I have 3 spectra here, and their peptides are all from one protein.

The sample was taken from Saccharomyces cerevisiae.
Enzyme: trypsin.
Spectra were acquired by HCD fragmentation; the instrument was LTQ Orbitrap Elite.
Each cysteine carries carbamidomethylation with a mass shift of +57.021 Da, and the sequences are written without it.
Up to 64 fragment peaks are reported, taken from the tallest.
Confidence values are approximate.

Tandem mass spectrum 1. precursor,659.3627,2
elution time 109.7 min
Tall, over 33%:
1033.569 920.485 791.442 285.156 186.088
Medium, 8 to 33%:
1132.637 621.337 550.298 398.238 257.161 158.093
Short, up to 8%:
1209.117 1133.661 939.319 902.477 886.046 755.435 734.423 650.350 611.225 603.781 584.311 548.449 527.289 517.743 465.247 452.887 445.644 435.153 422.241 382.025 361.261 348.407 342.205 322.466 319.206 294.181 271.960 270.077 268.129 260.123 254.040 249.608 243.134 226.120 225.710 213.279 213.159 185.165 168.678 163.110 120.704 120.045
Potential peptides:
- NAVIEGLAGAQFK 99%
Assignments: y10 at 1033.569 | b3 at 285.156 | y9 at 920.485 | y8 at 791.442 | b2 at 186.088 | y6 at 621.337 | y11 at 1132.637 | a2 at 158.093 | y5 at 550.298 | a3 at 257.161 | b4 at 398.238 | y9-H2O at 902.477 | internal VI-CO at 185.165 | y7 at 734.423 | y2 at 294.181 | internal VI at 213.159 | internal IE at 243.134 | b6 at 584.311 | b3-NH3 at 268.129 | y3 at 422.241 | internal VIE at 342.205

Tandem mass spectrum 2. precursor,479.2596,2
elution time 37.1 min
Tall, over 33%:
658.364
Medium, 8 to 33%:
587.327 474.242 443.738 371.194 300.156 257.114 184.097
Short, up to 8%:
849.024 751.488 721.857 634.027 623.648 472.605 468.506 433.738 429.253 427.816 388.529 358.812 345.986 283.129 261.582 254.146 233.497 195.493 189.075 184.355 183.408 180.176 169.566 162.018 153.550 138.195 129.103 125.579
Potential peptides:
- AK[+100.0160]AINQGR 90%
Assignments: y6 at 658.364 | b2 at 300.156 | y4 at 474.242 | y5 at 587.327 | b3 at 371.194 | y7^2+ at 443.738 | b2-NH3 at 283.129

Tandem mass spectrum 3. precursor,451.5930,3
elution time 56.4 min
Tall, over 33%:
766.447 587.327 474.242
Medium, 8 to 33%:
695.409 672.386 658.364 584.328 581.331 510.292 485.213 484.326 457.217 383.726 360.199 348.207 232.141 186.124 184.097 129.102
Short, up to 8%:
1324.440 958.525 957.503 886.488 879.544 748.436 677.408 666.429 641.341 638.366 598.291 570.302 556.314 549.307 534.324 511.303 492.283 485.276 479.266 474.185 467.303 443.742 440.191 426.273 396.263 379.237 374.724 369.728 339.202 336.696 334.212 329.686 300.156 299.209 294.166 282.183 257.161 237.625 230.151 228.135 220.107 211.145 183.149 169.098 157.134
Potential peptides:
- GKPIAK[+100.0160]AINQGR 90%
Assignments: y4 at 474.242 | y5 at 587.327 | b7 at 766.447 | y6 at 658.364 | b2 at 186.124 | y10^2+ at 584.328 | y3 at 360.199 | b7^2+ at 383.726 | internal PIAK[+100.0160] at 510.292 | b6 at 695.409 | y2 at 232.141 | internal PIAK[+100.0160]A at 581.331 | y4-NH3 at 457.217 | b6^2+ at 348.207 | internal PI-CO at 183.149 | internal AK[+100.0160] at 300.156 | b7-H2O at 748.436 | y8 at 957.503 | b6-H2O^2+ at 339.202 | b5 at 467.303 | y5^2+ at 294.166 | y6-NH3 at 641.341 | y7^2+ at 443.742 | internal PI at 211.145 | b4 at 396.263 | b7-H2O^2+ at 374.724 | internal PIA at 282.183 | y4^2+ at 237.625 | y5-NH3 at 570.302 | b2-NH3 at 169.098 | internal IN at 228.135 | y6^2+ at 329.686 | b4-NH3 at 379.237

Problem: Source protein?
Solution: Acetyl-CoA hydrolase (ACH1, P32316).

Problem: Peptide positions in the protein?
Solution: GKPIAKAINQGR (99-110), AKAINQGR (103-110), NAVIEGLAGAQFK (283-295).

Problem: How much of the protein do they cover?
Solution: Of 526 residues, they cover 25 (5%).